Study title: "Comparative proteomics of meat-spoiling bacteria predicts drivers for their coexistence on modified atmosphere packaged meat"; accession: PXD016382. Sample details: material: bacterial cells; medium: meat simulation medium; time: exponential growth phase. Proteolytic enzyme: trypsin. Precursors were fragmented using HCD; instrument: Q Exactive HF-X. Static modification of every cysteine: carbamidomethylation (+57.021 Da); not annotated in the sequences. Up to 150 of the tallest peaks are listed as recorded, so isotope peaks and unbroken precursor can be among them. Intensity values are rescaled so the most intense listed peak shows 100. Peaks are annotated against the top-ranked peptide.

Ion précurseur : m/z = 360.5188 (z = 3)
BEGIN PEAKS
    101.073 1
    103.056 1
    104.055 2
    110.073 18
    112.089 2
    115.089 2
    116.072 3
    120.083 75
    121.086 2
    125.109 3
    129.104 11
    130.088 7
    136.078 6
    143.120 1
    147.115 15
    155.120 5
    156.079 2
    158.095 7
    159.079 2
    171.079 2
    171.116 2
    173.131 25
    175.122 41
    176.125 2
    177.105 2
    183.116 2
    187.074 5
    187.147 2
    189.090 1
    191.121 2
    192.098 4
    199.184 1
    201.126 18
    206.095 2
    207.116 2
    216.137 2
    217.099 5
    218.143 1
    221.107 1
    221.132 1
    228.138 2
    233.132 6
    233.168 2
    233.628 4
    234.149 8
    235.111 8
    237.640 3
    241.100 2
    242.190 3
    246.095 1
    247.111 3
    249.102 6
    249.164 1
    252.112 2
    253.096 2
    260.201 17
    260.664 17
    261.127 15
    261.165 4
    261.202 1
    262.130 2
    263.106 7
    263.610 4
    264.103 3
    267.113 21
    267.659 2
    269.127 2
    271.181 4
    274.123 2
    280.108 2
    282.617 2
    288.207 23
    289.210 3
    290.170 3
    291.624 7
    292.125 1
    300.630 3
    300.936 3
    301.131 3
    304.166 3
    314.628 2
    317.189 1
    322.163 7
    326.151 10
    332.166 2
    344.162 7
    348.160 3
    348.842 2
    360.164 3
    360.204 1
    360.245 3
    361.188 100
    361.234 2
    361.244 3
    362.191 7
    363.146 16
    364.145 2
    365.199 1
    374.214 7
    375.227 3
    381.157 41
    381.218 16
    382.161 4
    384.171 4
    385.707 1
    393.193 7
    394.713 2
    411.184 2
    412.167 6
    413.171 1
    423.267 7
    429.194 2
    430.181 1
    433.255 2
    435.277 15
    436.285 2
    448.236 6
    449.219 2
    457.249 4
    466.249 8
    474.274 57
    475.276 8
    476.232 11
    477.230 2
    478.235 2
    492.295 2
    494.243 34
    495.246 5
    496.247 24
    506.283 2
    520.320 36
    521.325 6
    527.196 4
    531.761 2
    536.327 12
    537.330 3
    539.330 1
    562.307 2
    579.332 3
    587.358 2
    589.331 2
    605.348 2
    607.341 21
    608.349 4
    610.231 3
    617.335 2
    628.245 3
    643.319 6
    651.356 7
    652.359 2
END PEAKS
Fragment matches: 101.073 (a(1)) | 110.073 (Imm-H) | 112.089 (Imm-R-NH3) | 120.083 (Imm-F) | 121.086 (Imm-F iso1) | 136.078 (Imm-Y) | 158.095 (y(1)-NH3) | 175.122 (y(1)) | 176.125 (y(1) iso1) | 206.095 (b(3)-H2O++) | 218.143 (y(3)++) | 264.103 (b(4)-NH3++) | 271.181 (y(2)-NH3) | 274.123 (b(2)-H2O) | 288.207 (y(2)) | 289.210 (y(2) iso1) | 314.628 (b(5)-NH3++) | 385.707 (y(6)-H2O++) | 394.713 (y(6)++) | 411.184 (b(3)-H2O) | 412.167 (b(3)-NH3) | 413.171 (b(3)-NH3 iso1) | 429.194 (b(3)) | 435.277 (y(3)) | 436.285 (y(3) iso1) | 527.196 (b(4)-NH3) | 536.327 (y(4)) | 537.330 (y(4) iso1) | 628.245 (b(5)-NH3) | 651.356 (y(5)) | 652.359 (y(5) iso1)
Peptide matches:
#1 QYHN(+0.98)TFLR, 99%
Mods: deamidation on N4
Molecular formula: C49H70N14O14
Intensity explained: 24%
Bond coverage: 6 of 7
Measured neutral mass: 1078.535 Da
Residues whose order the peaks leave open: Q1-Y2